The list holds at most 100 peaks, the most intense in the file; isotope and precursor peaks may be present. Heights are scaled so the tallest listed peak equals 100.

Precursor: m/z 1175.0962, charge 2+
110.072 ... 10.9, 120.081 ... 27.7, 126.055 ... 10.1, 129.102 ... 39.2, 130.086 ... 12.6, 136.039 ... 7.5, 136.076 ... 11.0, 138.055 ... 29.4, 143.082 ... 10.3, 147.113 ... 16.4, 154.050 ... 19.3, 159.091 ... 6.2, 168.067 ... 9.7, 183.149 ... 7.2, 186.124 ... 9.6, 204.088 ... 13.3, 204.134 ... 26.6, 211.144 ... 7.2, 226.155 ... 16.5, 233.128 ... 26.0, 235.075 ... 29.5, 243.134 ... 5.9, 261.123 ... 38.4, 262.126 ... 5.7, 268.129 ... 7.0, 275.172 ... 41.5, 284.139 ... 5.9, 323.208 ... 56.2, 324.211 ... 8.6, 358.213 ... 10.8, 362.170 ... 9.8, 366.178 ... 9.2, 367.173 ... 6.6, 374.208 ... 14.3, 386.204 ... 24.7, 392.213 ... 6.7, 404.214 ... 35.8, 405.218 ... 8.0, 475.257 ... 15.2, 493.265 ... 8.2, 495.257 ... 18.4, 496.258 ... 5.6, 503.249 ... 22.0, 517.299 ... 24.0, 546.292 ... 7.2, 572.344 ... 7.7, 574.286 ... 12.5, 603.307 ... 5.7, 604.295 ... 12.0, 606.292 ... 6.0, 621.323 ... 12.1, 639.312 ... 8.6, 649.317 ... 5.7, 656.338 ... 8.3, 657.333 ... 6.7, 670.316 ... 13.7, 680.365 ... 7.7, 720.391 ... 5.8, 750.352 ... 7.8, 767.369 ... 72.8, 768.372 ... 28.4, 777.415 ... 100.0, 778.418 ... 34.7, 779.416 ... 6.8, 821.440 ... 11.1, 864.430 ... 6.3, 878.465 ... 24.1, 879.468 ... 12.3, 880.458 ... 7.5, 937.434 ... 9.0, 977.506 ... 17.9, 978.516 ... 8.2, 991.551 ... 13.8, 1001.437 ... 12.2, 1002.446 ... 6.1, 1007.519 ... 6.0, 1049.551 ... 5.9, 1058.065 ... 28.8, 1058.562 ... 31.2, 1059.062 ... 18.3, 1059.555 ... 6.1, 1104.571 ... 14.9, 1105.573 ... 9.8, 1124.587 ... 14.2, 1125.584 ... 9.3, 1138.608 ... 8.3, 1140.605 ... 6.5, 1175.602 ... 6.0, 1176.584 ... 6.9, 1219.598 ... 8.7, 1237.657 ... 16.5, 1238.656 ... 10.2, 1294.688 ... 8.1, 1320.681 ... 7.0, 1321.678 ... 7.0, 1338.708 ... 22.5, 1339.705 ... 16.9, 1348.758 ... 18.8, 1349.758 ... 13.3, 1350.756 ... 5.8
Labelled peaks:
mz,ion
777.415,y7
323.208,internal PPK
275.172,y3
129.102,y1-H2O
404.214,y4
778.418,y7 iso1
1058.562,y20++ iso1
235.075,b2
1058.065,y20++
120.081,Imm-F
204.134,y2
386.204,y4-H2O
878.465,y8
517.299,y5
503.249,internal PYIE
1348.758,y12
495.257,internal PPKGD
1059.062,y20++ iso2
147.113,y1
475.257,internal LTPY
374.208,internal PYI
991.551,y9
1349.758,y12 iso1
130.086,y1-NH3
574.286,internal PYIEA
879.468,y8 iso1
1001.437,b10
136.076,Imm-Y
358.213,internal PLF
362.170,internal TPY
186.124,y2-H2O
937.434,b10-CH4SO
324.211,internal PPK iso1
1138.608,y10
405.218,y4 iso1
680.365,y6
572.344,internal PLFLT
268.129,b3-CH4SO
779.416,y7 iso2
1059.555,y20++ iso3
1002.446,b10 iso1
606.292,b12++
1049.551,y20-NH3++
1350.756,y12 iso2
496.258,internal PPKGD iso1
Candidate sequences:
#1 SM[+15.9949]PPKGDSGQPLFLTPYIEAGK (almost certain, 98%)
Modified residues: oxidation on M2; Molecular formula: C106H165N25O33S; Theoretical neutral mass: 2348.1722 Da; Error: +2.4 ppm; Explained intensity: 56%; Bonds covered: 12 of 21; Source protein: Probable serine carboxypeptidase CPVL (CPVL, Q9H3G5); Protein's organism: Homo sapiens; Order not shown by the fragments: S1-M2, P3-Q10, P11-L12

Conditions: The sample was taken from Homo sapiens. The sample: material: ejaculated spermatozoa. Peptides were fragmented with HCD.